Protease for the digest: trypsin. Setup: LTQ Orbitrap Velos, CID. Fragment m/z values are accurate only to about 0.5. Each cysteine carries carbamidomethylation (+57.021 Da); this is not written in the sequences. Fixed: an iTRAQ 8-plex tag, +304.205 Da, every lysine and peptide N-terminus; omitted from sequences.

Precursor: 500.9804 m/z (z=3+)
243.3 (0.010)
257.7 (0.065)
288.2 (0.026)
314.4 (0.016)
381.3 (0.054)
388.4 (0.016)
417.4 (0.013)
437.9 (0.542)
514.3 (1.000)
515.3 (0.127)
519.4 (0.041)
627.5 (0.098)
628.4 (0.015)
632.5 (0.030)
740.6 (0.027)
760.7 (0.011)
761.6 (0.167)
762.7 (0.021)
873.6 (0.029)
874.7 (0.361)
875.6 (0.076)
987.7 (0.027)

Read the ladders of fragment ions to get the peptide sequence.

The 3+ precursor at m/z 500.9804 corresponds to a neutral mass of 1499.919 Da.

From the C-terminus, the y series, with water plus one proton (19.018) as its origin:
y2 288.2: +269.2 = possibly L/I + R
y3 417.4: +129.2 = E
y4 514.3: +96.9 = P
y5 627.5: +113.2 = L/I
y6 740.6: +113.1 = L/I
The last y ion falls 760.3 short of MH+, which corresponds to a stretch of undetermined residues

b series, read from the N-terminus, starting from a proton (1.007):
b2 519.4: +518.4 = possibly D + V, or L/I + T, after taking off the terminal +304.21
b3 632.5: +113.1 = L/I
b4 761.6: +129.1 = E
b5 874.7: +113.1 = L/I
b6 987.7: +113.0 = L/I

Reading, N- to C-terminus: (518.4 Da)LELLPE(269.2 Da) (unresolved stretches are given as masses). Leu and Ile weigh the same, so both are written L.

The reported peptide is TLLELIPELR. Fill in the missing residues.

518.4 = [+304.2054]-TL (calculated 518.337)
269.2 = LR (calculated 269.185)
Whole peptide: calculated 1499.923 Da, measured 1499.919.

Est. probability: 0.99
Fragment ions: y2 288.2, y3 417.4, y4 514.3, y4^2 257.7, y5 627.5, y6 740.6, b2 519.4, b3 632.5, b4 761.6, b4^2 381.3, b5 874.7, b5^2 437.9, b6 987.7, y4 iso1 515.3, y5 iso1 628.4, b4 iso1 762.7, b5 iso1 875.6